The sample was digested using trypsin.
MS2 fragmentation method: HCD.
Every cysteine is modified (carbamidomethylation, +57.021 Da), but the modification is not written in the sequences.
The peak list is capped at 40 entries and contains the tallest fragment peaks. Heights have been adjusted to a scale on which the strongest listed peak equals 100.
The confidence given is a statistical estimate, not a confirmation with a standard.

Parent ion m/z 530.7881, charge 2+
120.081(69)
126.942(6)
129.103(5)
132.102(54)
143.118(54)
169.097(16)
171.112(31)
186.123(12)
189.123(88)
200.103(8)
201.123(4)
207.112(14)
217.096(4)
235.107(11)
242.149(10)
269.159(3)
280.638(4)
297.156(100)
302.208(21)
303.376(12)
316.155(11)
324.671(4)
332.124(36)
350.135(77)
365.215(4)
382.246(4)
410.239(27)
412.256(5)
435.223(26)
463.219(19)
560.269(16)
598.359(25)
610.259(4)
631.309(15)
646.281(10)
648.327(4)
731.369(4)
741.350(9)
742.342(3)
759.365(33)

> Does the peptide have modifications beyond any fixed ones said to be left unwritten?
No, nothing to report.

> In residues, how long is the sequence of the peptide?
Residues: 10.

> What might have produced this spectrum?
1. FSDLPAQLGL | confident, 99%

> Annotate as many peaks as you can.
- int(PAQ), 297.156
- y2, 189.123
- b3, 350.135
- imm(F), 120.081
- y1, 132.102
- b3-H2O, 332.124
- b7, 759.365
- y2-H2O, 171.112
- int(LPAQ), 410.239
- a4, 435.223
- y6, 598.359
- y3, 302.208
- b4, 463.219
- int(PA), 169.097
- b5, 560.269
- b6, 631.309
- a2, 207.112
- b2, 235.107
- int(QL), 242.149
- b7-H2O, 741.350
- int(AQ), 200.103
- y4-H2O, 412.256
- a7, 731.369
- b2-H2O, 217.096
- b7-NH3, 742.342

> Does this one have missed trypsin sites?
None were missed.

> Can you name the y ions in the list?
y1, y2, y3 and y6.

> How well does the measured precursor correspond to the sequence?
The m/z calculates to 530.7873, so the error is +1.5 ppm.

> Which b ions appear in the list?
b2, b3, b4, b5, b6 and b7.